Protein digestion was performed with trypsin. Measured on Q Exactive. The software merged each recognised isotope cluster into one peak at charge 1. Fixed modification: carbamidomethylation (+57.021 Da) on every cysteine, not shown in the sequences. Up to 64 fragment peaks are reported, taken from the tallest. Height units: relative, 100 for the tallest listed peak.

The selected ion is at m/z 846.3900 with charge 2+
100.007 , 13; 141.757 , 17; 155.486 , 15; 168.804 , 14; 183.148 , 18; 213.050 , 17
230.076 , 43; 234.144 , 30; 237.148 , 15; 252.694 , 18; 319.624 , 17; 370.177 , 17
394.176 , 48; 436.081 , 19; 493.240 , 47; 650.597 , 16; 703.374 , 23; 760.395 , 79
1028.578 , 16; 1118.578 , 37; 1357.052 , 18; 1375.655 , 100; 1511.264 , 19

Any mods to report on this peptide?
Nope.

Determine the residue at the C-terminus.
That is lysine (K).

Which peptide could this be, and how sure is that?
NDSPCGSTIGPIVCSK
ID confidence: secure, 99%

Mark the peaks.
y(2)	234.144
y(3)	394.176
y(4)	493.240
y(6)	703.374
y(7)	760.395
y(11)	1118.578
y(13)	1375.655
b(2)	230.076
b(2)-17	213.050

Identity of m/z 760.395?
The signal at m/z 760.395 is annotated y(7): the last 7 residues (GPIVCSK), charge 1+.

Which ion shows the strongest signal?
mz=1375.655; ion=y(13); description=the last 13 residues (PCGSTIGPIVCSK), charge 1+